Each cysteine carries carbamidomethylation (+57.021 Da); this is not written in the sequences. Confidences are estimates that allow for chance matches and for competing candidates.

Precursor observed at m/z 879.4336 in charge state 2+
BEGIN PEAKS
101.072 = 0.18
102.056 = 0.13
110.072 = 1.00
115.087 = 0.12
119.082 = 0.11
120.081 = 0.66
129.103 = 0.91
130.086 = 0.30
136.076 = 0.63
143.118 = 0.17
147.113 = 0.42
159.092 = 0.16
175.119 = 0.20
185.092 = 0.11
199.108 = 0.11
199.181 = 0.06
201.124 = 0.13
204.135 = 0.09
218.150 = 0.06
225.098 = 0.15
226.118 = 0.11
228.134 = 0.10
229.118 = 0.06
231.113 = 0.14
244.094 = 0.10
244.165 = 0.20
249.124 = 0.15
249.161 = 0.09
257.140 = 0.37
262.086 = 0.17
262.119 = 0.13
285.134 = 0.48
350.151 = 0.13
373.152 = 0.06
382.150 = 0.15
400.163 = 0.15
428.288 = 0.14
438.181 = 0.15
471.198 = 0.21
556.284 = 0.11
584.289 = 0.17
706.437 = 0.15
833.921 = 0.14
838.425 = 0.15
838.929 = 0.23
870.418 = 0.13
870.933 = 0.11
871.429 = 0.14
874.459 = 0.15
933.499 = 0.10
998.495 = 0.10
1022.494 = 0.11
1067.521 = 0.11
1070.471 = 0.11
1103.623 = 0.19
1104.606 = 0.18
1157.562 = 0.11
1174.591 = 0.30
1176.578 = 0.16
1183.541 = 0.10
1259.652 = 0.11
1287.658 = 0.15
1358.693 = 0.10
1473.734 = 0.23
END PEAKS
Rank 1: HFN(deam)ALGGWGELQNSVK (0.99)
Modifications: deamidation on N3
Chemical formula: C79H116N22O24
Precursor error: -0.4 ppm
Backbone bonds with an ion: 8 of 15
Source protein: Leukotriene A-4 hydrolase (LTA4H, P09960)
Protein positions: 340-355
Observed mass: 1756.853 Da
Order taken from the database: H1-F2, G6-W8, G9-E10, Q12-V15
Labelled peaks:
| m/z | ion |
|---|---|
| 101.07 | imm(Q) |
| 102.06 | imm(E) |
| 110.07 | imm(H) |
| 120.08 | imm(F) |
| 129.10 | y1-18 |
| 130.09 | y1-17 |
| 147.11 | y1 |
| 159.09 | imm(W) |
| 228.13 | internal LGG |
| 257.14 | a2 |
| 285.13 | b2 |
| 373.15 | internal WGE |
| 382.15 | b3-18 |
| 400.16 | b3 |
| 471.20 | b4 |
| 556.28 | a5 |
| 584.29 | b5 |
| 870.42 | parent-18^2+ |
| 870.93 | parent-17^2+ |
| 871.43 | parent-17^2+ isotope |
| 874.46 | y8 |
| 1070.47 | b10 |
| 1157.56 | y11-17 |
| 1174.59 | y11 |
| 1183.54 | b11 |
| 1287.66 | y12 |
| 1358.69 | y13 |
| 1473.73 | y14 |

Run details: The sample is from Homo sapiens. Macrophage culture supernatants separated by size-exclusion centrifugation: 100 kDa retentate (extracellular vesicles) and 10 kDa-concentrated flow-through (rest-secretome); proteins digested and analysed by LC-MS/MS on a Q Exactive. enzyme=trypsin. Peptide fragmentation: HCD.